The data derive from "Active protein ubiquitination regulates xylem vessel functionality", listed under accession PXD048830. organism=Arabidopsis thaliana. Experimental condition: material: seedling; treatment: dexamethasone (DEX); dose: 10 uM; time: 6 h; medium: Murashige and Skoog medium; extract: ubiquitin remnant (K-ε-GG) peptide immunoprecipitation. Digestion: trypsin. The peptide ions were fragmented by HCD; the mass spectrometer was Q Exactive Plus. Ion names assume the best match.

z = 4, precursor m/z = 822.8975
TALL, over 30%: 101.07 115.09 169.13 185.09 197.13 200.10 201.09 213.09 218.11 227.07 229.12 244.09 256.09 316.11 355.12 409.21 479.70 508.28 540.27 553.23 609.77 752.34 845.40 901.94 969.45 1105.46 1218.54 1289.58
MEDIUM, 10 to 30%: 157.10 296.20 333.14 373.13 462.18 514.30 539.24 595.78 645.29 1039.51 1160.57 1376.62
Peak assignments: 101.07 imm. Q | 157.10 a2+ | 169.13 internal-PV-CO | 185.09 b2+ | 197.13 internal-PV | 200.10 y2-H2O+ | 201.09 y2-NH3+ | 213.09 internal-PD | 218.11 y2+ | 229.12 internal-VE | 244.09 internal-DQ | 296.20 internal-PVV | 316.11 y3-NH3+ | 333.14 y3+ | 355.12 internal-EDQ-H2O | 373.13 internal-EDQ | 409.21 internal-PDPV | 462.18 y4+ | 479.70 b8++ | 508.28 internal-PDPVV | 514.30 internal-LASK(gg) | 540.27 internal-PVVED | 553.23 b9++ | 609.77 b10++ | 645.29 b11++ | 845.40 b14++ | 901.94 b15++ | 969.45 y9+ | 1105.46 b9+ | 1160.57 b19++ | 1218.54 b10+ | 1289.58 b11+ | 1376.62 b12+
Candidate: SPYQEHTDFLASK(gg)ALSTSK(gg)PDPVVEDQA, probability 0.35
Neutral mass: 3287.561 Da